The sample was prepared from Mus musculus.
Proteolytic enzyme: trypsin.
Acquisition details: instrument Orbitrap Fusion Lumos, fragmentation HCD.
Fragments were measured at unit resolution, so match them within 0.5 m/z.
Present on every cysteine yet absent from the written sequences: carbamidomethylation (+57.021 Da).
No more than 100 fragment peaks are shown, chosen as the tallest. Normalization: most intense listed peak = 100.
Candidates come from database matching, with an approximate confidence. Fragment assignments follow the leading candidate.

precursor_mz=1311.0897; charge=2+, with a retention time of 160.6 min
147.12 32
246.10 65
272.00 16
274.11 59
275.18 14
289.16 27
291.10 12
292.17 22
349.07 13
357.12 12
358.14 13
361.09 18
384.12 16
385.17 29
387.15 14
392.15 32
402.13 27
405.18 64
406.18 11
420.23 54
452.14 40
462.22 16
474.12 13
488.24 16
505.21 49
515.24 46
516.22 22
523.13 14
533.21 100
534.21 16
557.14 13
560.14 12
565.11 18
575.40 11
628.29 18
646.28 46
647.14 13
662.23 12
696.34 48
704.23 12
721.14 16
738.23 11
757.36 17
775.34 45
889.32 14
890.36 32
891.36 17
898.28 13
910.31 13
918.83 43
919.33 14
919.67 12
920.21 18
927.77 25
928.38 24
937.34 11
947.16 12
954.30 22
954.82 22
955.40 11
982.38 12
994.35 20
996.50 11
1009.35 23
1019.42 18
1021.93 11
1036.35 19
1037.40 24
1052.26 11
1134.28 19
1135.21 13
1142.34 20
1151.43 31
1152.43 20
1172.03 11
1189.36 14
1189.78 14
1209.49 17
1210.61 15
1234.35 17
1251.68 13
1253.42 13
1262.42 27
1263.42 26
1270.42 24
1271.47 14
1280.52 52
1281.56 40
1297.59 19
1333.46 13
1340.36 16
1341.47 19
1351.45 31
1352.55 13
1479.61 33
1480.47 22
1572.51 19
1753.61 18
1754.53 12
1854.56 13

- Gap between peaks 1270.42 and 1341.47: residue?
  The difference is 71.05, which corresponds to alanine (A), residue mass 71.04.

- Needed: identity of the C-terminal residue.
  Leucine or isoleucine, written L/I.

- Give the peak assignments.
  y4 or b6 at 533.21 | y3 at 405.18 | b5 at 420.23 | b12 at 1280.52 | a6 at 505.21 | y5 at 696.34 | b6-H2O or y4-H2O at 515.24 | b7 at 646.28 | b8 at 775.34 | b12 13C at 1281.56 | b14 at 1479.61 | b9 at 890.36 | a5 at 392.15 | b11 at 1151.43 | b13 at 1351.45 | b5-H2O at 402.13 | b12-H2O at 1262.42 | b12-H2O 13C at 1263.42 | y10 at 1270.42 | b10 at 1037.40 | a10 at 1009.35 | b14 13C at 1480.47 | y9 at 1142.34 | b11 13C at 1152.43 | y11 at 1341.47 | b16 at 1753.61 | b10-H2O at 1019.42 | b7-H2O at 628.29 | b9 13C at 891.36 | b8-H2O at 757.36 | y10 13C at 1271.47 | y3-H2O at 387.15 | b13 13C at 1352.55 | b7 13C at 647.14 | b13-H2O at 1333.46 | y10-NH3 at 1253.42 | b16 13C at 1754.53 | y8 at 982.38 | y3 13C at 406.18

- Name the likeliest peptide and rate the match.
  AGAGYILEDFNEAQCNTAYQCLL, 99%

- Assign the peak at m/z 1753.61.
  Peak m/z 1753.61 -> b16: the first 16 residues (AGAGYILEDFNEAQCN), charge 1+.

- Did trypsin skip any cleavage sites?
  Count: 0.